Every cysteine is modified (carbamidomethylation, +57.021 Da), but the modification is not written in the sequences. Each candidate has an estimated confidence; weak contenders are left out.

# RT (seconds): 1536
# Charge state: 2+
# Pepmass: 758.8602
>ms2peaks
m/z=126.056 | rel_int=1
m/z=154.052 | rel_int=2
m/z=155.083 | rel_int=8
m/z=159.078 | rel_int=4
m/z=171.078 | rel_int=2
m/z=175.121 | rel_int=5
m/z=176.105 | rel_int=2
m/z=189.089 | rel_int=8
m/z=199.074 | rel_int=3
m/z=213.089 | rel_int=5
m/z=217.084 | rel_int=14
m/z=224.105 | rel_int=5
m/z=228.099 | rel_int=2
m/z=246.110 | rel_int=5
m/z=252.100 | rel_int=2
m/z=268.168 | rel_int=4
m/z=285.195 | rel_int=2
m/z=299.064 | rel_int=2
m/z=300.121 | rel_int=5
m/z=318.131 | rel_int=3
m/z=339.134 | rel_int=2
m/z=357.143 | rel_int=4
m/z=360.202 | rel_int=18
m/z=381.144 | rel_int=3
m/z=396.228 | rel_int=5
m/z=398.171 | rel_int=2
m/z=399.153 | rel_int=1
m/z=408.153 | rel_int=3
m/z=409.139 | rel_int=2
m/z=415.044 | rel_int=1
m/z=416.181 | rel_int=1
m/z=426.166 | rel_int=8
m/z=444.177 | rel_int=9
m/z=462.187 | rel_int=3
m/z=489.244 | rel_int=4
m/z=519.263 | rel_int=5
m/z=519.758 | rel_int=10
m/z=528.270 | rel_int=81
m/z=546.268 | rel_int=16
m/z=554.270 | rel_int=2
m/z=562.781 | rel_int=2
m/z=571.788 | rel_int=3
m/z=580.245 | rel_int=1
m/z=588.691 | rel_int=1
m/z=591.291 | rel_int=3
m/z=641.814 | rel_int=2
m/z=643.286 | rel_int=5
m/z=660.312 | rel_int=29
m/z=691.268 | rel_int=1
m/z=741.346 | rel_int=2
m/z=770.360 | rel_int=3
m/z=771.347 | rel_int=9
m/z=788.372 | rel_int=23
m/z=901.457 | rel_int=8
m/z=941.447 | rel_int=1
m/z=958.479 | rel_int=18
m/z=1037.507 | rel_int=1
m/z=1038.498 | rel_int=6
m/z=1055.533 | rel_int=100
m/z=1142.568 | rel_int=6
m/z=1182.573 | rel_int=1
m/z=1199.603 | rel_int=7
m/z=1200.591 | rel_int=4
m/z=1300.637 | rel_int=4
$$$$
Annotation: 155.083 (int. PG), 159.078 (int. TG), 175.121 (y1), 189.089 (a2), 199.074 (b2-H2O), 217.084 (b2), 228.099 (int. TGS-H2O), 246.110 (int. TGS), 268.168 (int. PGL), 300.121 (b3-H2O), 318.131 (b3), 357.143 (b4-H2O), 360.202 (y3), 396.228 (int. PGLQ), 444.177 (b5-H2O), 462.187 (b5), 489.244 (y4), 519.263 (y10-H2O^2+), 519.758 (y10-NH3^2+), 528.270 (y10^2+), 546.268 (y5), 562.781 (y11-H2O^2+), 571.788 (y11^2+), 591.291 (y12-H2O^2+), 641.814 (y13-H2O^2+), 643.286 (y6-NH3), 660.312 (y6), 770.360 (y7-H2O), 771.347 (y7-NH3), 788.372 (y7), 901.457 (y8), 941.447 (y9-NH3), 958.479 (y9), 1038.498 (y10-NH3), 1055.533 (y10), 1142.568 (y11), 1300.637 (y13)
Peptide: SETGSPGLQNGEGQR - high
Theoretical neutral mass: 1515.6914 Da
Intensity explained: 87%
Bonds covered: 12 of 14
Organism: Homo sapiens

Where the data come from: Species of origin: Homo sapiens. Fragmentation was done with HCD.